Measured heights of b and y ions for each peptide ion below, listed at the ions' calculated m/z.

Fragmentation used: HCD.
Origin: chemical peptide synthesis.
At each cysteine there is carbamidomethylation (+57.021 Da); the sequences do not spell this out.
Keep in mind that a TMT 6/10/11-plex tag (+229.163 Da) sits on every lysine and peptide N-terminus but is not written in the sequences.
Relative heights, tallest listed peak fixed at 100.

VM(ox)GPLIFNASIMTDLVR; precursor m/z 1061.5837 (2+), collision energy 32
175.119	56	y1
274.187	6	y2
329.239	100	b1
387.271	94	y3
476.274	28	b2
502.298	14	y4
533.295	15	b3
603.346	8	y5
630.348	2	b4
734.387	12	y6
743.432	25	b5
795.440	4	y14(2+)
847.471	8	y7
856.516	39	b6
934.503	20	y8
1003.585	14	b7
1005.540	19	y9
1117.628	8	b8
1119.583	34	y10
1188.665	7	b9
1266.651	80	y11
1275.697	8	b10
1379.735	30	y12
1388.781	7	b11
1492.819	6	y13
1519.821	6	b12
1589.872	33	y14
1646.893	52	y15
1735.896	10	b14
1793.929	11	y16
1948.048	4	b16

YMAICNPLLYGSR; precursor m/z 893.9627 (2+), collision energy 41
175.119	45	y1
262.151	8	y2
319.172	17	y3
393.234	91	b1
482.236	16	y4
524.274	73	b2
595.320	100	y5
708.395	55	b4
805.457	29	y7
868.426	22	b5
919.500	7	y8
982.469	44	b6
1079.521	17	b7
1192.606	11	b8
1263.651	7	y11
1394.692	7	y12

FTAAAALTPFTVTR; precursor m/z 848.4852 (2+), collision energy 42
175.119	84	y1
276.167	20	y2
375.235	14	y3
377.239	93	b1
476.283	11	y4
478.286	69	b2
549.323	73	b3
620.361	78	b4
623.351	5	y5
660.370	6	y13(2+)
691.398	87	b5
720.404	33	y6
762.435	100	b6
821.452	10	y7
875.519	31	b7
934.536	9	y8
976.567	22	b8
1005.573	12	y9
1076.610	16	y10
1147.647	14	y11
1218.684	15	y12
1319.732	20	y13

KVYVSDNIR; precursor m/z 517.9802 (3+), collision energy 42
175.119	84	y1
288.203	10	y2
294.218	39	b1(2+)
343.752	36	b2(2+)
402.246	92	y3
425.284	59	b3(2+)
474.818	27	b4(2+)
517.273	5	y4
575.847	100	b6(2+)
587.428	7	b1
604.305	20	y5
632.869	35	b7(2+)
686.497	3	b2
689.411	6	b8(2+)
703.373	16	y6
849.560	2	b3
866.437	17	y7
965.505	15	y8
1150.687	3	b6
1264.730	1	b7